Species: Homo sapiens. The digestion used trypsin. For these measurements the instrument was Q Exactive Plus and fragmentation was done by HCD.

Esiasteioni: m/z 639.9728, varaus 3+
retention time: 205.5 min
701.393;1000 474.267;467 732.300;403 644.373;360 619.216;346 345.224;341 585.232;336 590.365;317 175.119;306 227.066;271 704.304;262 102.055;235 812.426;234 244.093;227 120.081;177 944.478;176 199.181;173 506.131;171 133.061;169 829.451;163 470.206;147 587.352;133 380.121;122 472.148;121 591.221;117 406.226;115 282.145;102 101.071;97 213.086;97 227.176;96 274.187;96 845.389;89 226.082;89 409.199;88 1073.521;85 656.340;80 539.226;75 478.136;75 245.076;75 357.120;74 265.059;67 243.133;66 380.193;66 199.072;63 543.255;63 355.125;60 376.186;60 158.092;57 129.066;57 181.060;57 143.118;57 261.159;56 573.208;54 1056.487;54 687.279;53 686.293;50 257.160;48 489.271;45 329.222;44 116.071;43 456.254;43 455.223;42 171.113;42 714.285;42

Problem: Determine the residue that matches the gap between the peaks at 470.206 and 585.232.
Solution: Gap of 115.026 observed, consistent with residue mass 115.027 for aspartate (D).

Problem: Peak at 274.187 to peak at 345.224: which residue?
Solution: gap=71.037; residue=alanine (A); residue mass=71.037

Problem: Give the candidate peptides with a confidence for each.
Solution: LIY[+79.9663]DFIEDQGGLEAVR
Match confidence: 99%

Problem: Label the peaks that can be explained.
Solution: {"101.07": "imm. Q", "102.06": "imm. E", "120.08": "imm. F", "143.12": "GL-CO internal", "158.09": "y1-NH3", "171.11": "GL internal", "175.12": "y1", "199.18": "a2", "227.07": "ED-H2O internal", "227.18": "b2", "243.13": "IE internal", "244.09": "DQ internal", "245.08": "ED internal", "257.16": "y2-NH3", "261.16": "FI internal", "274.19": "y2", "345.22": "y3", "357.12": "IY[+79.9663] internal", "376.19": "DFI internal", "406.23": "y8-H2O^2", "456.25": "y4-H2O", "470.21": "b3", "472.15": "IY[+79.9663]D internal", "474.27": "y4", "506.13": "Y[+79.9663]DF internal", "585.23": "b4", "587.35": "y5", "619.22": "IY[+79.9663]DF internal", "644.37": "y6", "701.39": "y7", "704.30": "a5", "714.29": "b5-H2O", "732.30": "b5", "812.43": "y8-NH3", "829.45": "y8", "845.39": "b6", "944.48": "y9", "1056.49": "y10-NH3", "1073.52": "y10"}

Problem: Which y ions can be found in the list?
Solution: y1, y2, y3, y4, y5, y6, y7, y8, y9 and y10.

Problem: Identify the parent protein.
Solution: Actin nucleation-promoting factor WAS (WAS, P42768), residues 289 to 304.

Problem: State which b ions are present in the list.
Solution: b2, b3, b4, b5 and b6.

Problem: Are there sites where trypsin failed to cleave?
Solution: Count: 0.